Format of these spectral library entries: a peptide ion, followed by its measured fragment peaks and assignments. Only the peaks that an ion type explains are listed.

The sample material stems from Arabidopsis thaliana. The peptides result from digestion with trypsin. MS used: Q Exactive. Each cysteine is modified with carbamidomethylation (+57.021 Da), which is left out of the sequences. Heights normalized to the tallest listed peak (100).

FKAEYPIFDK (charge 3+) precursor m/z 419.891
[
120.082   83 immonium F;
129.103   61 y(1)-H2O;
130.087   32 y(1)-NH3;
136.077   100 immonium Y;
147.113   44 y(1);
183.150   41 internal PI-CO;
201.088   9 internal AE;
211.145   27 internal PI;
244.131   7 y(2)-H2O;
262.141   59 y(2);
276.172   6 b(2);
310.176   23 y(5)²⁺;
391.200   8 y(3)-H2O;
409.209   89 y(3);
476.250   8 b(4);
522.293   34 y(4);
619.348   38 y(5);
639.317   26 b(5)
]
Posterior probability: 99%

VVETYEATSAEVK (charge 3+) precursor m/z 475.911
[
129.103   86 y(1)-H2O;
130.087   75 y(1)-NH3;
136.077   100 immonium Y;
147.114   53 y(1);
159.077   23 internal SA;
171.150   80 a(2);
199.146   40 b(2);
201.089   17 internal EA;
201.125   21 internal VE-CO;
203.104   27 internal ET-CO;
213.088   26 internal ET-H2O;
229.120   19 internal VE;
231.101   14 internal ET;
237.126   18 internal TY-CO;
246.183   46 y(2);
265.121   19 internal TY;
288.121   23 internal SAE;
293.115   9 internal YE;
411.224   17 b(4)-H2O;
446.266   37 y(4);
533.297   58 y(5);
634.347   48 y(6);
687.371   21 y(7)-H2O;
705.383   32 y(7);
816.409   21 y(8)-H2O
]
Posterior probability: 99%

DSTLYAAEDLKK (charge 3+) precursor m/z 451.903
[
129.103   100 y(1)-H2O;
130.087   9 y(1)-NH3;
136.076   99 immonium Y;
147.113   16 y(1);
175.072   41 a(2);
185.057   7 b(2)-H2O;
187.145   60 internal TL-CO;
197.129   7 internal TL-H2O;
203.067   13 b(2);
207.114   25 internal YA-CO;
215.140   15 internal TL;
235.110   17 internal YA;
242.188   8 internal LK;
249.161   28 internal LY-CO;
275.209   17 y(2);
277.156   10 internal LY;
286.104   22 b(3)-H2O;
316.116   13 internal AED;
387.154   9 internal AAED;
388.295   14 y(3);
469.254   15 y(8)²⁺;
503.326   14 y(4);
632.366   18 y(5);
703.402   49 y(6);
774.442   74 y(7);
937.504   34 y(8)
]
Posterior probability: 99%